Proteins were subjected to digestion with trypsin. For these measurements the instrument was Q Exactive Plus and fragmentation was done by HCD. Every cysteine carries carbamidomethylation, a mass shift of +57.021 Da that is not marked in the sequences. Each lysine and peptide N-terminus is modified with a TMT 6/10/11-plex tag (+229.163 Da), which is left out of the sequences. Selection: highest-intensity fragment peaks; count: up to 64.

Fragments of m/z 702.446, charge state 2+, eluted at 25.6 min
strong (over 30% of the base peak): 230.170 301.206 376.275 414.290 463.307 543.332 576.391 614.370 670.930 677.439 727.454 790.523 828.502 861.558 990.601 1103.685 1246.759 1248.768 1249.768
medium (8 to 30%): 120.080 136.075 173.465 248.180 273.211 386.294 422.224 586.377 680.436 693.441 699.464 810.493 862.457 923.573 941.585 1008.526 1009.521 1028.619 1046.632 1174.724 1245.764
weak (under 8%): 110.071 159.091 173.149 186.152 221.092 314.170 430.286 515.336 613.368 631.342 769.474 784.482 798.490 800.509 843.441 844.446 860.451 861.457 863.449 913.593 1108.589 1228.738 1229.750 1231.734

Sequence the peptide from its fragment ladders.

The neutral mass of the precursor (m/z 702.446, 2+) is 1402.877 Da.

The y ladder begins at 19.018 (water plus a proton) and is read from the C-terminus:
y1 376.275: +357.257 = K(+229.16)
y2 463.307: +87.032 = S
y3 576.391: +113.084 = L/I
y4 677.439: +101.048 = T
y5 790.523: +113.084 = L/I
y6 861.558: +71.035 = A
y7 990.601: +129.043 = E
y8 1103.685: +113.084 = L/I
Whole peptide (MH+) minus the last y ion: 300.20 = A with the terminal +229.16

The b-ion series, read from the N-terminus, with a start of 1.007 (one proton):
b1 301.206: +300.199 = A with the terminal +229.16
b2 414.290: +113.084 = L/I
b3 543.332: +129.042 = E
b4 614.370: +71.038 = A
b5 727.454: +113.084 = L/I
b6 828.502: +101.048 = T
b7 941.585: +113.083 = L/I
b8 1028.619: +87.034 = S
Step from the final b ion to the whole peptide (MH+ - H2O): 357.26 = K(+229.16)

Record: peptide ALEALTISK, matched; mass 1402.880 Da, calculated. The ladders do not distinguish L from I.

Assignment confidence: 0.99
Fragment annotation: 230.17 -> tag ion; 273.21 -> a1; 301.21 -> b1; 314.17 -> internal LEA; 376.28 -> y1; 386.29 -> a2; 414.29 -> b2; 463.31 -> y2; 515.34 -> a3; 543.33 -> b3; 576.39 -> y3; 586.38 -> a4; 614.37 -> b4; 677.44 -> y4; 693.44 -> p-H2O++; 727.45 -> b5; 790.52 -> y5; 800.51 -> a6; 810.49 -> b6-H2O; 828.50 -> b6; 861.56 -> y6; 913.59 -> a7; 923.57 -> b7-H2O; 941.59 -> b7; 990.60 -> y7; 1028.62 -> b8; 1103.69 -> y8